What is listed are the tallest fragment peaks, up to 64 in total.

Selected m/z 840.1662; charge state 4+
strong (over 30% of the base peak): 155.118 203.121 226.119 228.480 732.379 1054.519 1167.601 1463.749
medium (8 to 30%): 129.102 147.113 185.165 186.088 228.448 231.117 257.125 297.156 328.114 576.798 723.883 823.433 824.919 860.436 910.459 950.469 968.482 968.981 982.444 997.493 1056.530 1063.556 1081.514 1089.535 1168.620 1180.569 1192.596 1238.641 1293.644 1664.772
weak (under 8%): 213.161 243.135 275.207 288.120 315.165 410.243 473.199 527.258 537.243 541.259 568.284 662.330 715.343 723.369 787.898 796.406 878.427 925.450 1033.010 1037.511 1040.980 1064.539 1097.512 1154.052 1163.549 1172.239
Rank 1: VMSNLVEHNGVLESEAGQPQALGSSGTCSSLKK (firm)
Mods: none; Molecular formula: C139H233N41O51S2; Calculated monoisotopic mass: 3356.6341 Da; Intensity explained: 70%; Cleavages seen: 16 of 32; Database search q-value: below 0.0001; Source protein: Ribosomal RNA processing protein 1 homolog B (RRP1B, Q14684); Measured neutral mass: 3356.636 Da
Marked peaks: y1-H2O at 129.102, y1 at 147.113, int(LV-CO) at 185.165, int(GQ) at 186.088, a2 at 203.121, int(LV) at 213.161, int(QP) at 226.119, b2 at 231.117, int(LE) at 243.135, int(AGQ) at 257.125, y2 at 275.207, int(SEA) at 288.120, int(PQA) at 297.156, int(SNL) at 315.165, int(PQAL) at 410.243, b5-H2O at 527.258, b10++ at 541.259, y15-H2O++ at 723.369, y15++ at 732.379, y16-NH3++ at 787.898, y16++ at 796.406, y8 at 823.433, y17++ at 824.919, y18++ at 860.436, y20++ at 968.482, y20++ 13C at 968.981, y10 at 997.493, y21++ at 1033.010, y11 at 1054.519, b10 at 1081.514, y22++ at 1089.535, b11-NH3 at 1163.549, y12 at 1167.601, b11 at 1180.569, y13 at 1238.641, b12 at 1293.644, y15 at 1463.749

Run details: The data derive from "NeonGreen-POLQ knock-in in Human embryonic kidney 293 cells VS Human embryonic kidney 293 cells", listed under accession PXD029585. Origin (species): Homo sapiens. Sample conditions: strain: HEK-293T; material: nuclear extract; extract: mNeonGreen-Trap immunoprecipitation. The proteins had been digested by trypsin. Spectra were recorded on Orbitrap Exploris 480 using HCD fragmentation.